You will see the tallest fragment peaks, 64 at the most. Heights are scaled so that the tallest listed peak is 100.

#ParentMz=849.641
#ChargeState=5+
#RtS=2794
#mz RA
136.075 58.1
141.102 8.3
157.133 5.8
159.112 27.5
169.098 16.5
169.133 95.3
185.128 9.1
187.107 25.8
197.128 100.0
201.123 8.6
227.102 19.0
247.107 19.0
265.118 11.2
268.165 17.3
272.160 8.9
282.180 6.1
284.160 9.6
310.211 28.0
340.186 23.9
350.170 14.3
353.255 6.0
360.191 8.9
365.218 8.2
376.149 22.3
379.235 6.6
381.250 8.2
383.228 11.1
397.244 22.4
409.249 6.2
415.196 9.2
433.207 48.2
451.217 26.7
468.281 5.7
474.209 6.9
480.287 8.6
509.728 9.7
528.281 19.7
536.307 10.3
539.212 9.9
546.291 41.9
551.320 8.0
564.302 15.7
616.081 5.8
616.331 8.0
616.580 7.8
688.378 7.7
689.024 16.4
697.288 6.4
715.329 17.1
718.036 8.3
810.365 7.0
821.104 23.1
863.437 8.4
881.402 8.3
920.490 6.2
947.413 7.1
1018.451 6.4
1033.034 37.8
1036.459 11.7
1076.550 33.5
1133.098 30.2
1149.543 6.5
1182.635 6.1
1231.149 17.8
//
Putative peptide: SVYTLPELPYDYSALAPVISPEIIELHHDK[Formyl]HHAAYVK
Match confidence: very weak, 35%
Fragment matches: 409.25 = y3, 480.29 = y4, 551.32 = y5, 688.38 = y6, 863.44 = y14^2, 1033.03 = y17^2, 689.02 = y17^3, 1076.55 = y18^2, 718.04 = y18^3, 1133.10 = y19^2, 1182.64 = y20^2, 1231.15 = y21^2, 821.10 = y21^3, 187.11 = b2, 350.17 = b3, 451.22 = b4, 564.30 = b5, 169.10 = b2-H2O, 433.21 = b4-H2O, 546.29 = b5-H2O, 159.11 = a2, 536.31 = a5, 157.13 = internal AL-CO, 169.13 = internal PV-CO, 185.13 = internal AL, 197.13 = internal PV, 201.12 = internal IS, 227.10 = internal PE, 247.11 = internal YT-H2O, 265.12 = internal YT, 268.17 = internal APV, 272.16 = internal SAL, 282.18 = internal LAP, 310.21 = internal PVI, 340.19 = internal LPE, 376.15 = internal PYD, 381.25 = internal LAPV, 397.24 = internal PVIS, 539.21 = internal PYDY, 715.33 = internal PELPYD, 136.08 = imm(Y)

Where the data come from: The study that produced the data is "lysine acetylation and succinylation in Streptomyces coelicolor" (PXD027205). Biological source: Streptomyces coelicolor. Enzyme: trypsin. Fragmentation: HCD; instrument: Q Exactive HF-X.